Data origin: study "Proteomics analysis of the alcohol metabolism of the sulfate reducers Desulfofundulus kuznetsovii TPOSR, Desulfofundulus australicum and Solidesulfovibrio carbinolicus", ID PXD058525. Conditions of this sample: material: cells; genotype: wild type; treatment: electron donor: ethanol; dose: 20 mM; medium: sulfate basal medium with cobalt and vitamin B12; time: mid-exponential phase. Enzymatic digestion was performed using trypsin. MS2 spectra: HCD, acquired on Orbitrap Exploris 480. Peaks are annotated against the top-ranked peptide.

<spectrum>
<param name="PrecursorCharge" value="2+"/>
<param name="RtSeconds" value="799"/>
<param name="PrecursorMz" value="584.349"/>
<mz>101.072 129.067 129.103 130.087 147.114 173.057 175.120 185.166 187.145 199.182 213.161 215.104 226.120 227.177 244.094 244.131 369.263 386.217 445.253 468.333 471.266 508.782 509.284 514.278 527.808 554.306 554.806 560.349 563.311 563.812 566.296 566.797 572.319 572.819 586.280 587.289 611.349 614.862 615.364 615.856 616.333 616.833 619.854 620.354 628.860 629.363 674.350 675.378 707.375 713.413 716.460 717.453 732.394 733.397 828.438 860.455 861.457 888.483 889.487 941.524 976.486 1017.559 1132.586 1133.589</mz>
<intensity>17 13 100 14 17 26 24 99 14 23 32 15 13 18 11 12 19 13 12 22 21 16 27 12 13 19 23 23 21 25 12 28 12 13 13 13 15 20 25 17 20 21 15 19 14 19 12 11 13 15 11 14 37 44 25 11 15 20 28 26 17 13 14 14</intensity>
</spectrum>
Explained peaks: 101.072 Q immonium, 175.120 y1+, 199.182 a2+, 227.177 b2+, 386.217 y3+, 471.266 y8++, 514.278 y4+, 527.808 y9++, 713.413 y6+, 828.438 y7+, 941.524 y8+
Rank 1: LLLDAKQPNR
Confidence: 0.90
PTMs: none
Explained intensity: 16%
Bonds covered: 7 of 9
Protein match: Adenylyl-sulfate reductase subunit alpha (aprA, A0A4P6HRV0)
Residues: 196-205
Order taken from the database: A5-K6, P8-N9